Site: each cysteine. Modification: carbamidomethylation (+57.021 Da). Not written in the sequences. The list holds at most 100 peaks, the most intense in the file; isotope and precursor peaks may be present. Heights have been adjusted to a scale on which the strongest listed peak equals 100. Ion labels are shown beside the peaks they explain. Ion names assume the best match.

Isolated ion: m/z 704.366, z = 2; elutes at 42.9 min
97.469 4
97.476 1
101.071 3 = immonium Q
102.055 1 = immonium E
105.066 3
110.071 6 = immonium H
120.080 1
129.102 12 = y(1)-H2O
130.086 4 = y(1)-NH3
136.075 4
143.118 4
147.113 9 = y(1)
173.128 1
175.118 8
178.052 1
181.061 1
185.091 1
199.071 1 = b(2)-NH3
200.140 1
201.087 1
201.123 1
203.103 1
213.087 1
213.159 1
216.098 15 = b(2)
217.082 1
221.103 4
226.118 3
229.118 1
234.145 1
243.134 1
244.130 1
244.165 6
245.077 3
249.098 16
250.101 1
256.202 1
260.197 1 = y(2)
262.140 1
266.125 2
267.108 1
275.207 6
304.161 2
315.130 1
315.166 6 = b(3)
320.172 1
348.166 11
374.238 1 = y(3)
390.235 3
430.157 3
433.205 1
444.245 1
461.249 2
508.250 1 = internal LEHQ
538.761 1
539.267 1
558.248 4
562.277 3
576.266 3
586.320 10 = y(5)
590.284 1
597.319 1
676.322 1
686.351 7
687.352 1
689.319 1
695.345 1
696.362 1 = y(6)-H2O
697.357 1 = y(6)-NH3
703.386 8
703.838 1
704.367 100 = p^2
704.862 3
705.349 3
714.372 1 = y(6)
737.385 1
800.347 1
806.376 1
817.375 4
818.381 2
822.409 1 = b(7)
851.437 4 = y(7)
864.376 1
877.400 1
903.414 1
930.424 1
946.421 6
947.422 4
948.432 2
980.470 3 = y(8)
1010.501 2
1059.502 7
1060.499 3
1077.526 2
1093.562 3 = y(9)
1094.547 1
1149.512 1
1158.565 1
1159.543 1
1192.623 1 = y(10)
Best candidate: SQVLEHQPDNIK
Reliability: 99%
PTMs: none | Chemical formula: C60H98N18O21 | Monoisotopic mass: 1406.7154 Da | Intensity explained: 49% | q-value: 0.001 | Source protein: Peptidyl-prolyl cis-trans isomerase FKBP8 (Fkbp8, O35465) | Location: 286-297 | Organism: Mus musculus | Measured neutral mass: 1406.717 Da

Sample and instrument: This one is from Mus musculus. The sample: genotype: wild type. Proteolytic enzyme: trypsin. Instrument and fragmentation method: Q Exactive Plus, HCD.